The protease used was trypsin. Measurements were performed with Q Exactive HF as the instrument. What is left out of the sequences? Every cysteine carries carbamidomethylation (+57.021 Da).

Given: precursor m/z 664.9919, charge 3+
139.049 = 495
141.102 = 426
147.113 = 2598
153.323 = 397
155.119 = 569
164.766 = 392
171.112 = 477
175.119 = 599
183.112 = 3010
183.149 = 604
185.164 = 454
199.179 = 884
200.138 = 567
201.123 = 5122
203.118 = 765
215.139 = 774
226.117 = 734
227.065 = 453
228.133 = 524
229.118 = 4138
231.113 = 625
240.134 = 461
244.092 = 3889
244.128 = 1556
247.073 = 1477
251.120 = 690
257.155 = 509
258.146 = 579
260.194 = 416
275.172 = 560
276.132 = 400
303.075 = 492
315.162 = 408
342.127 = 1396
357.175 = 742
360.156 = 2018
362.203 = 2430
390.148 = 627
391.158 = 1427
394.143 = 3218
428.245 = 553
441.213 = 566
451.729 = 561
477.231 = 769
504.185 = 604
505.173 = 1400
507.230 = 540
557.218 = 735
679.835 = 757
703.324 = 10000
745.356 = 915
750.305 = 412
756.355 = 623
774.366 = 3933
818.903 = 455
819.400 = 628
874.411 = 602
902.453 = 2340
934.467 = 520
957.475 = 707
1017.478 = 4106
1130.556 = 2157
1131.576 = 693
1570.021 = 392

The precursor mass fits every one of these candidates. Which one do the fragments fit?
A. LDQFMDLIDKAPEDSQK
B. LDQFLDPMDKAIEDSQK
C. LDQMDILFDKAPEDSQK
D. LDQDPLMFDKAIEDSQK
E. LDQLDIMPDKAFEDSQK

Choice A (LDQFMDLIDKAPEDSQK). b and y ion matches: 16 for A, 8 for B, 12 for C, 7 for D and 7 for E.

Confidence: 0.99
Peak labels: 147.113 = y1, 200.138 = internal KA, 201.123 = a2, 229.118 = b2, 244.092 = internal DQ, 244.128 = internal DK, 247.073 = internal MD, 257.155 = y2-18, 258.146 = y2-17, 275.172 = y2, 276.132 = internal QF, 315.162 = internal DKA, 342.127 = internal PED, 357.175 = b3, 360.156 = internal MDL, 362.203 = y3, 391.158 = internal DQF, 394.143 = internal FMD, 428.245 = internal IDKA, 451.729 = y8^2, 477.231 = y4, 507.230 = internal FMDL, 557.218 = internal PEDSQ, 679.835 = y12^2, 703.324 = y6, 745.356 = y13^2, 750.305 = b6, 756.355 = y7-18, 774.366 = y7, 818.903 = y14^2, 819.400 = y14^2 iso1, 874.411 = y15-17^2, 902.453 = y8, 1017.478 = y9, 1130.556 = y10, 1131.576 = y10 iso1